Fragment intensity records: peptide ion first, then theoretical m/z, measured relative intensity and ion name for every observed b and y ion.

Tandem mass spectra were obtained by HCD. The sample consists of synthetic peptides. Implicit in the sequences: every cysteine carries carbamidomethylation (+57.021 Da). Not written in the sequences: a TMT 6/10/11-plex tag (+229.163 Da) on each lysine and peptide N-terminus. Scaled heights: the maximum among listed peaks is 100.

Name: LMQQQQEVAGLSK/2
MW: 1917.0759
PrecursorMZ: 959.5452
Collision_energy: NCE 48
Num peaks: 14
343.254 100 b1
376.276 21 y1
463.308 22 y2
474.295 50 b2
576.392 4 y3
602.353 27 b3
633.413 11 y4
704.450 8 y5
730.412 13 b4
803.519 3 y6
858.471 8 b5
986.529 4 b6
1115.572 3 b7
1214.640 1 b8

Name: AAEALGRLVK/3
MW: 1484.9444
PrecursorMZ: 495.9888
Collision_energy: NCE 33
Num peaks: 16
301.207 10 b1
372.244 8 b2
376.276 66 y1
401.279 4 y5^2+
449.769 69 b7^2+
475.344 50 y2
493.340 100 y7^2+
501.287 53 b3
506.311 12 b8^2+
555.845 18 b9^2+
557.861 9 y8^2+
572.324 51 b4
588.428 52 y3
593.379 24 y9^2+
685.408 21 b5
742.430 7 b6

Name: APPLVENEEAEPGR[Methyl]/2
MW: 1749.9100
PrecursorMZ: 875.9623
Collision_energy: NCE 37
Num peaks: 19
189.135 19 y1
301.207 100 b1
343.209 65 y3
398.260 12 b2
543.289 15 y5
608.397 8 b4
672.331 11 y6
677.336 8 y12^2+
707.465 10 b5
725.862 48 y13^2+
801.374 5 y7
836.508 6 b6
915.417 16 y8
1044.459 17 y9
1143.528 11 y10
1208.636 3 b9
1256.612 7 y11
1353.664 14 y12
1450.717 32 y13

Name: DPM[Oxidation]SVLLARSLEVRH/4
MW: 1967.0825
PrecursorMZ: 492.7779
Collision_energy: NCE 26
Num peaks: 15
156.077 5 y1
345.197 17 b1
398.575 3 y10^3+
411.246 3 y3
442.250 9 b2
484.275 13 y8^2+
540.289 1 y4
540.817 36 y9^2+
541.971 10 y14^3+
589.285 10 b3
597.359 100 y10^2+
646.893 9 y11^2+
676.317 12 b4
690.410 16 y12^2+
775.386 5 b5